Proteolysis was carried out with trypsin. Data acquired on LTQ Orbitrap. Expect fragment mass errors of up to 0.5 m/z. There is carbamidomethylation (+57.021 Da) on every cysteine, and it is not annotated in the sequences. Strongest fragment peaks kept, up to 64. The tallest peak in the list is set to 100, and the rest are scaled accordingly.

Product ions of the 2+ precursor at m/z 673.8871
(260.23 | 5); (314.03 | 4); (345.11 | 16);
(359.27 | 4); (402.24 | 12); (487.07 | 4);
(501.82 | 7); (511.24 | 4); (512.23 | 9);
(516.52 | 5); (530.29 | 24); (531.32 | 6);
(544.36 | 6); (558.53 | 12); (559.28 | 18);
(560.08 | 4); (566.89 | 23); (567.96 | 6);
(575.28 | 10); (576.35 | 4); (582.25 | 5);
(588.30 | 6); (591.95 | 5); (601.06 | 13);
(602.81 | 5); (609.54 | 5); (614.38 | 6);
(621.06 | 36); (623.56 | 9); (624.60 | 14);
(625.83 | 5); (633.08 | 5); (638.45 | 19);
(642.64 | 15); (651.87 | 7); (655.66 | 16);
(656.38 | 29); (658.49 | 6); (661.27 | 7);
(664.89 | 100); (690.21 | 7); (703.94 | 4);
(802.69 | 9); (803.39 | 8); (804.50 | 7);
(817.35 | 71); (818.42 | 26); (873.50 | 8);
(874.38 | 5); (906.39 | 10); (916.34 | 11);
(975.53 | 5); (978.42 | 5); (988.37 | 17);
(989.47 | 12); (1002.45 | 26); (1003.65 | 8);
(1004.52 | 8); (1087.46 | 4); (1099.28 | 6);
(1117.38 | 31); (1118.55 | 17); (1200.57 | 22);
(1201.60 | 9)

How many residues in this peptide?
Peptide length = 12 residues.

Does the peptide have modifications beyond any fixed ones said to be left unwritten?
Nope.

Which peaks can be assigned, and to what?
664.89  precursor-H2O++
817.35  y(7)
1117.38  y(10)
1002.45  y(9)
818.42  y(7) isotope
530.29  b(5)
1200.57  b(11)
559.28  y(10)++
988.37  b(9)
1118.55  y(10) isotope
345.11  b(3)
402.24  b(4)
989.47  b(9) isotope
1201.60  b(11) isotope
512.23  b(5)-H2O
623.56  y(11)++
873.50  b(8)
501.82  y(9)++
531.32  b(5) isotope
874.38  b(8) isotope
260.23  y(2)
359.27  y(3)
1087.46  b(10)

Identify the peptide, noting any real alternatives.
TKDGKPFVDVLK [0.99]

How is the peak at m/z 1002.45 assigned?
m/z 1002.45 is due to y(9), that is, the last 9 residues (GKPFVDVLK), charge 1+.

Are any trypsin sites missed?
Total missed: 1 (after K2).

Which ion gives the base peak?
m/z 664.89 is assigned as precursor-H2O++, that is, the whole peptide after loss of water.

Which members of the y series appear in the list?
y2, y3, y7, y9, y10 and y11.